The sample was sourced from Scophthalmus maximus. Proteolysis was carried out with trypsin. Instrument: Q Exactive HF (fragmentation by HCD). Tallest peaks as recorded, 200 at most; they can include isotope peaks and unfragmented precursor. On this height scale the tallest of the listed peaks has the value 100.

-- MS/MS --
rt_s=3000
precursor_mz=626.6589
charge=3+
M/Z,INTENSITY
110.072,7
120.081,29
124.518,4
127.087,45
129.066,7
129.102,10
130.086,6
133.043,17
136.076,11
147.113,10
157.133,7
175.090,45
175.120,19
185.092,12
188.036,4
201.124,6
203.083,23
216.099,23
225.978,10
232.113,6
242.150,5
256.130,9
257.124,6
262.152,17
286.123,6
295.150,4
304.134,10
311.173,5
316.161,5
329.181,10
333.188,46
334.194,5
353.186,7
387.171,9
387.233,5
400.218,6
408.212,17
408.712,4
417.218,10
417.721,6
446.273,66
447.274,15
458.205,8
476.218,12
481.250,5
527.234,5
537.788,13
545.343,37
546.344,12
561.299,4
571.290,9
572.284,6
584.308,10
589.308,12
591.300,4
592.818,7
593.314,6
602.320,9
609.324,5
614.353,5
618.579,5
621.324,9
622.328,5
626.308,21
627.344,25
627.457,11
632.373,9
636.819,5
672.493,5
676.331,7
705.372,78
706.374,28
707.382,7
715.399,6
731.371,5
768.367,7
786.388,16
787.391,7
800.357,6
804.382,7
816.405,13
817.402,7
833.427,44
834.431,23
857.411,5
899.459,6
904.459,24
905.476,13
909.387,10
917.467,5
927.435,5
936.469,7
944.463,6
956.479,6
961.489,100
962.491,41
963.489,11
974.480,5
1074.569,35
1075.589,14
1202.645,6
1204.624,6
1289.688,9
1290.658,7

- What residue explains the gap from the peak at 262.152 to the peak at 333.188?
  Gap 71.036: alanine (A), residue mass 71.037.

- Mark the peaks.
  - y1 +R, 175.120
- y2 +S, 262.152
- y3 +A, 333.188
- y4 +I, 446.273
- y5 +V, 545.343
- y6 +C(cam), 705.372
- y6²⁺, 353.186
- y7 +Q, 833.427
- y7²⁺, 417.218
- y8 +A, 904.459
- y9 +G, 961.489
- y9²⁺, 481.250
- y10 +L, 1074.569
- y10²⁺, 537.788
- y11 +Q, 1202.645
- y12 +S, 1289.688
- b2 +AM, 203.083
- b3 +T, 304.134
- b5 +TA, 476.218
- b6 +L, 589.308
- b7 +S, 676.331
- b8 +Q, 804.382
- b9 +L, 917.467
- b10 +G, 974.480
- y3-NH3, 316.161
- y7-NH3, 816.405
- y7-H2O²⁺, 408.212
- y9-NH3, 944.463
- y11-H2O²⁺, 592.818
- y12-NH3²⁺, 636.819
- b3-H2O, 286.123
- b4-H2O, 387.171
- b5-H2O, 458.205
- b6-H2O, 571.290
- b8-H2O, 786.388
- b9-H2O, 899.459
- b10-H2O, 956.479
- a2, 175.090
- internal GA, 129.066
- internal LS, 201.124
- internal SQ, 216.099
- internal QL, 242.150
- internal GAQ, 257.124
- internal LSQ-H2O, 311.173
- internal LSQ, 329.181
- internal ALSQ, 400.218
- C(cam) immonium, 133.043
- y3 M+1, 334.194
- y7-H2O²⁺ M+1, 408.712
- y7²⁺ M+1, 417.721
- y4 M+1, 447.274
- y5 M+1, 546.344
- y6 M+1, 706.374
- y6 M+2, 707.382
- b8-H2O M+1, 787.391
- y7-NH3 M+1, 817.402
- y7 M+1, 834.431
- y9 M+1, 962.491
- y9 M+2, 963.489

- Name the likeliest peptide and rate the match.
  AMTTALSQLGAQC(cam)VIASR
Match confidence: 99%
Could also be: none

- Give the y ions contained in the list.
  y1, y2, y3, y4, y5, y6, y7, y8, y9, y10, y11 and y12.